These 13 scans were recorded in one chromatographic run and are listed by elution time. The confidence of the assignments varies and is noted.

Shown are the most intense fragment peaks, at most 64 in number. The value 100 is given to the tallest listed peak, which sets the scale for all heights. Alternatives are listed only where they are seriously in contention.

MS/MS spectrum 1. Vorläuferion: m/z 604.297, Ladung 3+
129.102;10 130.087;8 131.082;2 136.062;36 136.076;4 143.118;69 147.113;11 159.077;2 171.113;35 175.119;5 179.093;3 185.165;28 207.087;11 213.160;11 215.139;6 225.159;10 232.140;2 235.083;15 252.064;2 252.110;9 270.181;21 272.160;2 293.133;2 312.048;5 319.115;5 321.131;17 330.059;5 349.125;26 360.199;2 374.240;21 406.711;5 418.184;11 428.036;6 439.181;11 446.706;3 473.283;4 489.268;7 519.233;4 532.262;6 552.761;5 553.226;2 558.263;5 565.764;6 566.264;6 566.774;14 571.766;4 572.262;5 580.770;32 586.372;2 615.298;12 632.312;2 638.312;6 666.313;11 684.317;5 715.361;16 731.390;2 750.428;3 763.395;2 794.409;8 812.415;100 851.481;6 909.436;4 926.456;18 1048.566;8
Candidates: {"GIVITPS(ph)HNPPEDGGIK": "95%"}
Marked peaks:
129.102: y1-18
130.087: y1-17
143.118: a2
147.113: y1
171.113: b2
185.165: int. IV-28
213.160: int. IV
215.139: int. IT
252.110: int. HN
270.181: b3
374.240: y4
406.711: y8(2+)
439.181: int. PPED
489.268: y5
532.262: y10(2+)
553.226: int. PPEDGG
566.774: y11-98(2+)
615.298: y12-98(2+)
715.361: y7
794.409: y8-18
812.415: y8
909.436: y9-17
926.456: y9

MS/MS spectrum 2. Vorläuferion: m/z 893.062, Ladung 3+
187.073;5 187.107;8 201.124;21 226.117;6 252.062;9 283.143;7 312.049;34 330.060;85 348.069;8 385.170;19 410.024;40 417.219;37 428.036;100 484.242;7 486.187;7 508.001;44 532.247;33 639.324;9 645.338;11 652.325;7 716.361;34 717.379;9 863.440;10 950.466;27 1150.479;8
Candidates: {"VTDSVVSVDSDVEC(cam)SM(ox)SFAIDNQR at M+1": "90%"}
Marked peaks:
201.124: b2
385.170: b4-18
417.219: y3
484.242: b5-18
532.247: y4
645.338: y5
716.361: y6
863.440: y7
950.466: y8

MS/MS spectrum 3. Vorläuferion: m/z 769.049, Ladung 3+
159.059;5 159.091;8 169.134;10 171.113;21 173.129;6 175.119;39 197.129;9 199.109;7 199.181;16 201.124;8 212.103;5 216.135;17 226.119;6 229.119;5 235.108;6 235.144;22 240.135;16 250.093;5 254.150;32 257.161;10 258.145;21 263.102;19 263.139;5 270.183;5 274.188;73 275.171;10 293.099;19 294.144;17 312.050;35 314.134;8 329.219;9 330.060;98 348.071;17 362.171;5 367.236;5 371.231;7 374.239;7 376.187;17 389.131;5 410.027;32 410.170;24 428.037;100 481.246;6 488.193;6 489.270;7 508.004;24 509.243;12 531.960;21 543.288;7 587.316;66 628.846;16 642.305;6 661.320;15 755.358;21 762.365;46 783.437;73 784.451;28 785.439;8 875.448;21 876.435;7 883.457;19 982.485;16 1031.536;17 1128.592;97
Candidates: {"MS(ph)KIFDFVKPGVITGDDVQK at M+1": "90%"}
Marked peaks:
257.161: y2-18
258.145: y2-17
275.171: y2
374.239: y3
489.270: y4
628.846: y12(2+)
661.320: y6
762.365: y7
875.448: y8
1031.536: y10
1128.592: y11

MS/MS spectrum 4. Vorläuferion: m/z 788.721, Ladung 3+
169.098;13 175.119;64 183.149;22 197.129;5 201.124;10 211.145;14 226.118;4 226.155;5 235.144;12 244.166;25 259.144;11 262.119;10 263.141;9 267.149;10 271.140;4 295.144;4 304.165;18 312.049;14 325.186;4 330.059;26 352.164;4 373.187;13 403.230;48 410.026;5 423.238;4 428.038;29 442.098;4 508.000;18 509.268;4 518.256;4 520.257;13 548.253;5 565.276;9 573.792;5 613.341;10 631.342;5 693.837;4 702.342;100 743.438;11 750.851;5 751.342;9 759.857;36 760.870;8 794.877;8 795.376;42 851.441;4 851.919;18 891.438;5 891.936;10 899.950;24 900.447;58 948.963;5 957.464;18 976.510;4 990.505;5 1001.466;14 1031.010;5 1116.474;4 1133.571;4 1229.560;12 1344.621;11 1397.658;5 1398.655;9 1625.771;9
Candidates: {"VGFFNPIAN(deam)GAEEETRLDLDR": "99%"}
Marked peaks:
175.119: y1
183.149: int. PI-28
211.145: int. PI
262.119: int. FN
267.149: int. FF-28
295.144: int. FF
304.165: b3
325.186: int. NPI
352.164: int. GFF
403.230: y3
509.268: y8(2+)
518.256: y4
548.253: b5-17
565.276: b5
573.792: y9(2+)
631.342: y5
693.837: y12-17(2+)
702.342: y12(2+)
750.851: y13-18(2+)
751.342: y13-17(2+)
759.857: y13(2+)
795.376: y14(2+)
851.919: y15(2+)
891.438: y16-18(2+)
891.936: y16-17(2+)
900.447: y16(2+)
957.464: y17(2+)
1001.466: b10-17
1031.010: y18(2+)

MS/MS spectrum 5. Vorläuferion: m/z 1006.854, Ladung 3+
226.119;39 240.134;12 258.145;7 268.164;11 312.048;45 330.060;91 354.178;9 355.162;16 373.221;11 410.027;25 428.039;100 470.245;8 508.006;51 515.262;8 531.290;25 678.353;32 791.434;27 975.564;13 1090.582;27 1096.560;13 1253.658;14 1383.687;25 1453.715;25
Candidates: {"AGGKTQNAPVATPQELAEYDAIIFGTPTR at M+2": "90%"}
Marked peaks:
268.164: int. APV
355.162: int. PQE
373.221: y3
531.290: y5
678.353: y6
791.434: y7
975.564: y9
1090.582: y10
1096.560: b12
1253.658: y11
1453.715: y13

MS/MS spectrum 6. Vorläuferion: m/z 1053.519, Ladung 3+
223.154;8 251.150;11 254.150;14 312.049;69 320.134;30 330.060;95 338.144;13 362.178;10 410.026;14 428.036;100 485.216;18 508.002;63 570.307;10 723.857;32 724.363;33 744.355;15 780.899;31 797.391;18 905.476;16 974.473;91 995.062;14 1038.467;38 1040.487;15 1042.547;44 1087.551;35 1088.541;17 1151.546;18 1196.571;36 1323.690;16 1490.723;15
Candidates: {"HAEFLAQQDGVIHLLHVLPGSAS(ph)FTM(ox)SR at M+1": "30%", "HAEFLAQQDGVIHLLHVLPGSASFTM(ox)S(ph)R at M+1": "25%", "HAEFLAQQDGVIHLLHVLPGS(ph)ASFTM(ox)SR at M+1": "20%", "HAEFLAQQDGVIHLLHVLPGSASFT(ph)M(ox)SR at M+1": "10%"}
Positional isomers that this scan does not fully resolve.
Marked peaks for the first candidate:
320.134: b3-18
338.144: b3
485.216: b4
723.857: b13(2+)
724.363: b13(2+) M+1
797.391: b7
905.476: b16(2+)
1038.467: y10-98
1040.487: b9
1151.546: y11-98
1196.571: b11

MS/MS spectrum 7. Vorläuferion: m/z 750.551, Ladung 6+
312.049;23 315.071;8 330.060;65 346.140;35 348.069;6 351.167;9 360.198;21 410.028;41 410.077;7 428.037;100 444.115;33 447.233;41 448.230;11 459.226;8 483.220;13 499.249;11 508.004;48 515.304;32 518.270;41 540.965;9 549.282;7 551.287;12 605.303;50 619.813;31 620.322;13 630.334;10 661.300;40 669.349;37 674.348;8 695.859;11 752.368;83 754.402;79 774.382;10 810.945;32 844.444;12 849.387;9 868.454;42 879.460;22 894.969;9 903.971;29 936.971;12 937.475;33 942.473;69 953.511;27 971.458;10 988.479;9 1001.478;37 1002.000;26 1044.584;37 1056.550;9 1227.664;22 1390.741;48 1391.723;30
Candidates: {"LLIDTFHHHLYPQAADEFSQVEVADIGLVHLSGVDDSRPR at M+1": "85%"}
Marked peaks:
483.220: int. PQAAD
515.304: y4
540.965: y15(3+)
551.287: y10(2+)
619.813: y11(2+)
630.334: y5
669.349: y12(2+)
695.859: b11(2+)
754.402: y14(2+)
810.945: y15(2+)
868.454: y16(2+)
879.460: b15(2+)
894.969: y17-18(2+)
903.971: y17(2+)
936.971: b16(2+)
937.475: b16(2+) M+1
953.511: y18(2+)
971.458: y9-17
988.479: y9
1227.664: b10

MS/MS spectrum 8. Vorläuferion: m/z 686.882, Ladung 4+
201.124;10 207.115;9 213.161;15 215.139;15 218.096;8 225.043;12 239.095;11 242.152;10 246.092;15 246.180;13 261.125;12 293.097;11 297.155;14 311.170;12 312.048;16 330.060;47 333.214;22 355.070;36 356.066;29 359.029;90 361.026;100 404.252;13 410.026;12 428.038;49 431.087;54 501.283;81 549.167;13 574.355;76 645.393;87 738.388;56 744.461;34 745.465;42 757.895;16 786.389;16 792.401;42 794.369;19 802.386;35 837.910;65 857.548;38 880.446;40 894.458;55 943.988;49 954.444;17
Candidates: {"KGQTVTLESGDRELC(cam)LVLVAGLASVK at M+1": "90%"}
Marked peaks:
242.152: int. AGL
246.180: y2
297.155: b3-17
333.214: y3
404.252: y4
574.355: y6
645.393: y7
744.461: y8
745.465: y8 M+1
757.895: b14(2+)
837.910: b15(2+)
857.548: y9
894.458: b16(2+)
943.988: b17(2+)

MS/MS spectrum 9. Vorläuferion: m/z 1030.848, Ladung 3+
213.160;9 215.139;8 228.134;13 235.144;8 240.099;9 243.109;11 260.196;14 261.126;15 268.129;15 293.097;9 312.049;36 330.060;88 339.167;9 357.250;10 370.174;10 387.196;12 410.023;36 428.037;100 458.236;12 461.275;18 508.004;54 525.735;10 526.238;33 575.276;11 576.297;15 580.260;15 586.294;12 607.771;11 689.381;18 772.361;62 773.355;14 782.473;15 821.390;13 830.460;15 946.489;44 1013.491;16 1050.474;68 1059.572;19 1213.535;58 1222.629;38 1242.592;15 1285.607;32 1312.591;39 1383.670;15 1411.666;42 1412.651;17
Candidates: {"MRYELQNDYVVLTGNAYLEQLDSNIK at M+1": "95%"}
Marked peaks:
243.109: int. GNA
260.196: y2
461.275: y4
525.735: b8(2+)
526.238: b8(2+) M+1
576.297: y5
580.260: b4
689.381: y6
821.390: b6
946.489: y8
1050.474: b8
1059.572: y9
1213.535: b9
1222.629: y10
1312.591: b10
1383.670: a11
1411.666: b11

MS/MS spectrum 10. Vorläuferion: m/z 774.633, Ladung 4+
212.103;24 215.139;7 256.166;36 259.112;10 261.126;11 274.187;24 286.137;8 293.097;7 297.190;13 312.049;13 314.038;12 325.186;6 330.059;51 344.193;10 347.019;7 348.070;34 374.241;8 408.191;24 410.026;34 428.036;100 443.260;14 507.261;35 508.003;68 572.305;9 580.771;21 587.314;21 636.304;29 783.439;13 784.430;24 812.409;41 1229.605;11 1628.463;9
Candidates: {"LAAISDWTAENVHHAIQATADELEVGM(ox)GK at M+2": "60%"}
Marked peaks:
256.166: b3
344.193: y4-64
408.191: y4
443.260: y5-64
507.261: y5
572.305: y6-64
636.304: y6
1229.605: b23(2+)

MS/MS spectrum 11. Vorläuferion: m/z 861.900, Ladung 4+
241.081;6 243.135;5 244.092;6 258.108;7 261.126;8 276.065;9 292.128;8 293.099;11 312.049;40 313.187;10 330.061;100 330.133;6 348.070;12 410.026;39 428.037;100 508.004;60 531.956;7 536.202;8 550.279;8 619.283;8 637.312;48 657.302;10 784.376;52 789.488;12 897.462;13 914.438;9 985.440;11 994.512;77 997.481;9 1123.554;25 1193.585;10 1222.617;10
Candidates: {"M(ox)KYDTSELC(cam)DIYQEDVNVVEPLFSNFGGR at M+3": "85%"}
Marked peaks:
313.187: int. VNV
536.202: int. YQED
550.279: y5
637.312: y6
784.376: y7
897.462: y8
994.512: y9
1123.554: y10
1222.617: y11

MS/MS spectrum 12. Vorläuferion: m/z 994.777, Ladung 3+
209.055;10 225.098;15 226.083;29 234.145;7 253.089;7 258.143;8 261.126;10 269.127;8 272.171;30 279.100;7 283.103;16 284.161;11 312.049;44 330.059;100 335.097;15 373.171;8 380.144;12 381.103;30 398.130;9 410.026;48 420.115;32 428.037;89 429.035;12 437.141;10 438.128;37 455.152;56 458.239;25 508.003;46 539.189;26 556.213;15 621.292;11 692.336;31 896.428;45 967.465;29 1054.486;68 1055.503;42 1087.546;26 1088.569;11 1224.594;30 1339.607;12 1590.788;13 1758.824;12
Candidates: {"QN(deam)GDGFGTSVTYDIWDGISAGFAYSHSK at M+1": "30%", "Q(deam)NGDGFGTSVTYDIWDGISAGFAYSHSK at M+1": "30%", "QNGDGFGTSVTYDIWDGISAGFAYSHSK at M+2": "25%"}
The extra dalton could be deamidation or an isotope peak.
Marked peaks for the first candidate:
226.083: b2-18
234.145: y2
258.143: int. GIS
283.103: b3-18
373.171: int. DGIS
380.144: int. TYD
398.130: b4-18
455.152: b5-18
458.239: y4
621.292: y5
692.336: y6
896.428: y8
967.465: y9
1054.486: y10
1224.594: y12
1339.607: y13

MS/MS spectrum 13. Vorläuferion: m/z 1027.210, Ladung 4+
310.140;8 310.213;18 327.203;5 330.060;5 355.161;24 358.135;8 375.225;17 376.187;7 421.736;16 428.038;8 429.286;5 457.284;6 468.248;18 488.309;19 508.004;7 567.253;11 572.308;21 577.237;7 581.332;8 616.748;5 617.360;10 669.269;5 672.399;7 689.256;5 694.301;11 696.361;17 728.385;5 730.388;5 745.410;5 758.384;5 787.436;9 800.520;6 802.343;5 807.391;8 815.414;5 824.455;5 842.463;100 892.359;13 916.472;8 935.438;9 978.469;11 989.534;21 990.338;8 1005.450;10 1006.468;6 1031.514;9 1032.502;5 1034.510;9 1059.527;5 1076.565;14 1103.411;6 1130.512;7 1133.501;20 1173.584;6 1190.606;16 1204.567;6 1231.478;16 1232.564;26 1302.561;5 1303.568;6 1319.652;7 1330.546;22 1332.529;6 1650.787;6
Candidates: {"DT(ph)PSGHWEIAGVPVLFDWGYFSDQENSFPQELLDK at M+2": "40%", "DT(ph)PSGHWEIAGVPVLFDWGYFSDQ(deam)ENSFPQELLDK at M+1": "25%", "DTPS(ph)GHWEIAGVPVLFDWGYFSDQENSFPQELLDK at M+2": "20%"}
Marked peaks for the first candidate:
310.213: int. PVL
355.161: int. PQE
375.225: y3
376.187: int. LFD
421.736: y7(2+)
457.284: int. PVLF
468.248: int. PQEL
488.309: y4
567.253: b11-98(2+)
572.308: int. PVLFD
577.237: b6-98
581.332: int. PQELL
696.361: int. PQELLD
728.385: y6-17
745.410: y6
758.384: int. PVLFDW
824.455: y7-18
842.463: y7
892.359: b8-98
989.534: y8
990.338: b8
1005.450: b9-98
1076.565: y9
1103.411: b9
1133.501: b11-98
1173.584: y10-17
1190.606: y10
1231.478: b11
1232.564: b12-98
1302.561: a12
1303.568: a12 M+1
1319.652: y11
1330.546: b12

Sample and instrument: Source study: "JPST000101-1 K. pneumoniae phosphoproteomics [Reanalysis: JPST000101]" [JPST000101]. Organism: Klebsiella pneumoniae. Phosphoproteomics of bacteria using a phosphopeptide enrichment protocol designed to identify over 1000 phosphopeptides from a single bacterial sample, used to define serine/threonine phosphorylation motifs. Conditions of this sample: extract: phosphopeptide enrichment. Digested with trypsin. What were the spectra measured on? TripleTOF 5600.